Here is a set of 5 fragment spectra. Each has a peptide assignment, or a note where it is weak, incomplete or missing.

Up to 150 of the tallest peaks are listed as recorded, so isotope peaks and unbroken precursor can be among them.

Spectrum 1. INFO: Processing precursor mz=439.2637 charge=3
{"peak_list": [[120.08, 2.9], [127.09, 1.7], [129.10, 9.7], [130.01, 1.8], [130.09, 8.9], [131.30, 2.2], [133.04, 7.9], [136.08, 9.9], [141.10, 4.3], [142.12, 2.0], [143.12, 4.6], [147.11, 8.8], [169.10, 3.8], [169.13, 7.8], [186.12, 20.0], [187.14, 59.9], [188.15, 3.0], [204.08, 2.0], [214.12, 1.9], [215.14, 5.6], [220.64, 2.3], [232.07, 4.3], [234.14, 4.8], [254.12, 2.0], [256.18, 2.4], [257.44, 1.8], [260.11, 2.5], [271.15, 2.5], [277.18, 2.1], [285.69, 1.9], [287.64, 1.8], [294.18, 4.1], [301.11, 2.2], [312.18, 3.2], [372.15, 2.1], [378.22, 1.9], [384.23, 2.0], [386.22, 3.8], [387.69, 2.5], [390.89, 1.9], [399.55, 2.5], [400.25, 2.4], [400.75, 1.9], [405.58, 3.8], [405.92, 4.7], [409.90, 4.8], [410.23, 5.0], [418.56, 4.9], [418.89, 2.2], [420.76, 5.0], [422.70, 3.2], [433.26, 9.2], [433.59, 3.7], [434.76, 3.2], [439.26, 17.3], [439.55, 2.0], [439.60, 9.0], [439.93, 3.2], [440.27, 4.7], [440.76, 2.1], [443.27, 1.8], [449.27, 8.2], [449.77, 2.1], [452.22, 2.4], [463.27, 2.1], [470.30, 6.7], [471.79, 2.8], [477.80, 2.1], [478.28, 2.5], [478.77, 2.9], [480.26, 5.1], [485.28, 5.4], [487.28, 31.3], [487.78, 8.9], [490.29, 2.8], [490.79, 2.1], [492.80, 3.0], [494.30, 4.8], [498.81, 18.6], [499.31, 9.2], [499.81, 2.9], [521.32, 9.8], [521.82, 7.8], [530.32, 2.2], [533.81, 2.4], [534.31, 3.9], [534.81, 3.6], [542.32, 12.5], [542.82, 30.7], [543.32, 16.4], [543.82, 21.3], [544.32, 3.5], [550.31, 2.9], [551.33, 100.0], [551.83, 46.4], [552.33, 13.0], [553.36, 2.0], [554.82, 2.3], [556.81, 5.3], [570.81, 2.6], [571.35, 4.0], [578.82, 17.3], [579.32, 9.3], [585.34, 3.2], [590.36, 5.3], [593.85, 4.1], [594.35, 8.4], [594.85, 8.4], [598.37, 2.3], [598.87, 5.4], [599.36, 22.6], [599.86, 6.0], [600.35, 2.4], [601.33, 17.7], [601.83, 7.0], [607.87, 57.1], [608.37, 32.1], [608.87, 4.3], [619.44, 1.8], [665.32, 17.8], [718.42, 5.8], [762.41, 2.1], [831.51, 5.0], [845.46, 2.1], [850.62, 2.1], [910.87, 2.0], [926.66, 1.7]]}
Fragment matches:
  147.11 y1 +K
  234.14 y2 +S
  590.36 y5 +SRI
  718.42 y6 +Q
  831.51 y7 +I
  494.30 y8++ +R
  551.33 y9++ +N
  607.87 y10++ +L
  405.58 y10+++
  215.14 b2 +TL
  485.28 b4 +NR
  598.37 b5 +I
  585.34 b10++
  129.10 y1-H2O
  130.09 y1-NH3
  542.32 y9-H2O++
  542.82 y9-NH3++
  598.87 y10-H2O++
  599.36 y10-NH3++
  187.14 a2
  433.26 parent-H2O+++
  439.26 parent+++
  271.15 internal-NR
  384.23 internal-LNR
  188.15 a2 isotope
  405.92 y10+++ isotope
  433.59 parent-H2O+++ isotope
  439.60 parent+++ isotope
  439.93 parent+++ 2nd isotope
  440.27 parent+++ 3rd isotope
  543.32 y9-NH3++ isotope
  543.82 y9-NH3++ 2nd isotope
  544.32 y9-NH3++ 3rd isotope
  551.83 y9++ isotope
  552.33 y9++ 2nd isotope
  599.86 y10-NH3++ isotope
  600.35 y10-NH3++ 2nd isotope
  608.37 y10++ isotope
  608.87 y10++ 2nd isotope
Candidate sequences: {"TLNRIQSRISK": "95%"}
Formula: C55H102N20O17; Mass error: -3.0 ppm; Explained intensity: 57%; Bonds covered: 8 of 10

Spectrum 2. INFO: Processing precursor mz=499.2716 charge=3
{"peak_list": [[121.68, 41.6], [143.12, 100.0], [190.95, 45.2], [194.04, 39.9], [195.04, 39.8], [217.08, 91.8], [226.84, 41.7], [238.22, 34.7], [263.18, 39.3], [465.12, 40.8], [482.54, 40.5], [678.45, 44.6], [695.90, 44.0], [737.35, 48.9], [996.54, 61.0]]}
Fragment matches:
  996.54 y8
  217.08 b2 +TD
Candidate sequences: {"TDGILDELHEILK": "60%", "something unlisted": "40%"}

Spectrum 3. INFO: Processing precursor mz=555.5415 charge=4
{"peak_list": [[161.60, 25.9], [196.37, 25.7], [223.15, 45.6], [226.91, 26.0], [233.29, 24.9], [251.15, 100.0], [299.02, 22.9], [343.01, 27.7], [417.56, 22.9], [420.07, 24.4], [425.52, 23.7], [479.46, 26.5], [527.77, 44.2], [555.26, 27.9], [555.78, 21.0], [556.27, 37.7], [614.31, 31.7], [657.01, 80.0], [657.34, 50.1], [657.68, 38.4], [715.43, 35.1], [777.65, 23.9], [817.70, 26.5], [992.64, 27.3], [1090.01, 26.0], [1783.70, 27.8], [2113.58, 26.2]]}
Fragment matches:
  715.43 y6
  657.01 y16+++
  251.15 b2 +LH
  223.15 a2
  657.34 y16+++ isotope
  657.68 y16+++ 2nd isotope
Candidate sequences: {"LHHLVEHRETHDGINRQK": "55%", "something unlisted": "45%"}

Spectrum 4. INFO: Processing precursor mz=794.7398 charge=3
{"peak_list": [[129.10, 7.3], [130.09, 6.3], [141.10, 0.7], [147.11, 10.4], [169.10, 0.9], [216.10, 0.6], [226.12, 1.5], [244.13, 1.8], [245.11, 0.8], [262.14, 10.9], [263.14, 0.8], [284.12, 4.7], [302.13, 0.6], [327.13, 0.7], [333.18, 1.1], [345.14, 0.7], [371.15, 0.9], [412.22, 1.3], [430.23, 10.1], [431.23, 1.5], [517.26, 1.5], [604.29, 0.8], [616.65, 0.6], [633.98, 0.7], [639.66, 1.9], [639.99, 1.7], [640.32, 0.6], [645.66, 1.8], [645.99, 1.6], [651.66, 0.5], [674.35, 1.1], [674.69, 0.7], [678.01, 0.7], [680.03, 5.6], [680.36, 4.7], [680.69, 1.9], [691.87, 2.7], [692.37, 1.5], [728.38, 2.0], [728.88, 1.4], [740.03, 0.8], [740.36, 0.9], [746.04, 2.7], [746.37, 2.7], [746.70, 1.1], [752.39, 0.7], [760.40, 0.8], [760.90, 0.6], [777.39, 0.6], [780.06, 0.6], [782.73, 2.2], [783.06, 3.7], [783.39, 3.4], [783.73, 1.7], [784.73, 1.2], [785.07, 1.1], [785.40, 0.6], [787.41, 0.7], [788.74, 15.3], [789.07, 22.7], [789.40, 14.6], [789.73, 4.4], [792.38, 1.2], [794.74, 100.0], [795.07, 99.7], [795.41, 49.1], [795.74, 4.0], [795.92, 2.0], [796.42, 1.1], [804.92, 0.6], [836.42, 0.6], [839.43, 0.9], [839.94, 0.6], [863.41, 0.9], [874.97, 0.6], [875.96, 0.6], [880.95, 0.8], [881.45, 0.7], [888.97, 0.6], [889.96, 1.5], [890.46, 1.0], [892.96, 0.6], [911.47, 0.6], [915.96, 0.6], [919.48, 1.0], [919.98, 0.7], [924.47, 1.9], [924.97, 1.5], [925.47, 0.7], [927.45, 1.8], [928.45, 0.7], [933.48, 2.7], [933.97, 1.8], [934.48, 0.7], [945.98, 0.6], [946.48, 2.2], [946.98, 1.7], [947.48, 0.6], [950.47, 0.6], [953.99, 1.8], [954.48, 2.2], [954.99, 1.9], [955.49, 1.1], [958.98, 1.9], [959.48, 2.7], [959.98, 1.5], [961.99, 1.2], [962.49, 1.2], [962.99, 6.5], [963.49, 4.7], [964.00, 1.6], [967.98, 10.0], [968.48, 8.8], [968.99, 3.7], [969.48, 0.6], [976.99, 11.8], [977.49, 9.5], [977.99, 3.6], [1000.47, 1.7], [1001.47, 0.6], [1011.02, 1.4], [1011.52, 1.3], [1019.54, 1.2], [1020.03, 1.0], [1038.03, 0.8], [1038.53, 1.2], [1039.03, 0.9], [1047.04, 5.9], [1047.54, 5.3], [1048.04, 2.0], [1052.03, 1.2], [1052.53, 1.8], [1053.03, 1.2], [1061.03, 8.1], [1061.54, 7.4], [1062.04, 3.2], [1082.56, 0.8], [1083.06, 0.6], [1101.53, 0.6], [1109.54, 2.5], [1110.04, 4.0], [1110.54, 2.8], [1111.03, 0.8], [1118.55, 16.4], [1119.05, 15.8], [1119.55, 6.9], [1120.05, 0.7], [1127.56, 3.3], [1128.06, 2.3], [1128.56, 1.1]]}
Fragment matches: none
Candidate sequences: unassigned

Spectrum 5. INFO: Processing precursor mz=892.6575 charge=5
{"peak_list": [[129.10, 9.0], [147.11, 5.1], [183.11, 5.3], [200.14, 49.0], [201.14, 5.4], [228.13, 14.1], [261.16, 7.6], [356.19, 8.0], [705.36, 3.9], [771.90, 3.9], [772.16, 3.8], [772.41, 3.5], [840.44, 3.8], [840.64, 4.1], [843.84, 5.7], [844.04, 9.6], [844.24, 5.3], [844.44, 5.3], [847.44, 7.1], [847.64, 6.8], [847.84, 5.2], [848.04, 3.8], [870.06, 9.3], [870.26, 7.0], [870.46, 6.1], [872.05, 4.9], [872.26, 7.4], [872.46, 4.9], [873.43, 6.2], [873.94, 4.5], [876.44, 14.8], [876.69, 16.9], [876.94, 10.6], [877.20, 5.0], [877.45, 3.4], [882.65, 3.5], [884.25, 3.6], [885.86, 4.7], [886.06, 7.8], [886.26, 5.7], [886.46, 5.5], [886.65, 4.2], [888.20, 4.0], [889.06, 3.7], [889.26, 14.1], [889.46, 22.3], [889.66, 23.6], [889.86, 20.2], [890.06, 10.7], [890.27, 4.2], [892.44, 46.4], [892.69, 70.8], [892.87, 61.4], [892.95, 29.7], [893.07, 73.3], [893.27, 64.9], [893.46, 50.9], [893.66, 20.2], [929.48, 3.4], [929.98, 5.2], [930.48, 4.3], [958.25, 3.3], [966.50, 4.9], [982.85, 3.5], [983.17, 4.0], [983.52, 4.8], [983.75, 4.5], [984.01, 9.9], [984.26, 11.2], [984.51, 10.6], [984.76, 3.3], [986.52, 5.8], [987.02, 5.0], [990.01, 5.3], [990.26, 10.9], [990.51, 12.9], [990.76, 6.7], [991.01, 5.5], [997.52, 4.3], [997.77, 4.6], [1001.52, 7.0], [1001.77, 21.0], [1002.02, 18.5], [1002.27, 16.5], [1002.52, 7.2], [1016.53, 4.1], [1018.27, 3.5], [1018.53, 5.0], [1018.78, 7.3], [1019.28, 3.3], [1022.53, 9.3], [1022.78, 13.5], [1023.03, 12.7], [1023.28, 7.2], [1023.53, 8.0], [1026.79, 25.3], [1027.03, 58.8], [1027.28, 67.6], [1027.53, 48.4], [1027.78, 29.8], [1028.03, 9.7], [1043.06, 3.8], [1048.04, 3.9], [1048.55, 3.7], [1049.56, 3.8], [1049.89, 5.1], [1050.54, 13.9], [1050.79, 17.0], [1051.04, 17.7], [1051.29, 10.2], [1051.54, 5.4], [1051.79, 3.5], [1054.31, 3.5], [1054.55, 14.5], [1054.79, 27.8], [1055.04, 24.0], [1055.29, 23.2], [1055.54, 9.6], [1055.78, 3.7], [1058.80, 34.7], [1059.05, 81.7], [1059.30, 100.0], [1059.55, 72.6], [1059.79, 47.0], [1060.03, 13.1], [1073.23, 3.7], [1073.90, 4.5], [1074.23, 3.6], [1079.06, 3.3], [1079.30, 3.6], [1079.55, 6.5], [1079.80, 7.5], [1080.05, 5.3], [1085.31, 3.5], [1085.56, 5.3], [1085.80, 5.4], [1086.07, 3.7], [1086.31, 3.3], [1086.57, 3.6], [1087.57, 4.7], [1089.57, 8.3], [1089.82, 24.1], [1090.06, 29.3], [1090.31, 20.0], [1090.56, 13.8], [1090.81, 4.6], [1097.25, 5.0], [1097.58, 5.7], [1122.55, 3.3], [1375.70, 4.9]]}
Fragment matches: none
Candidate sequences: unidentified

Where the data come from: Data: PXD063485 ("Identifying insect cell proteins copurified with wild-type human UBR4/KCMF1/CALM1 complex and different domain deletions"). Origin (species): Trichoplusia ni. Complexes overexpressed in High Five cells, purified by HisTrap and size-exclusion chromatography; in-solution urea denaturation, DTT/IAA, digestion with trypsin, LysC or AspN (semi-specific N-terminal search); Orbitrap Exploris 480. Sample details: strain: High Five cells; material: purified recombinant human UBR4/KCMF1/CALM1 complex with copurified insect proteins; extract: HisTrap affinity and size-exclusion purification. Peptides were produced with trypsin as the protease. Instrument: Orbitrap Exploris 480 (fragmentation by HCD).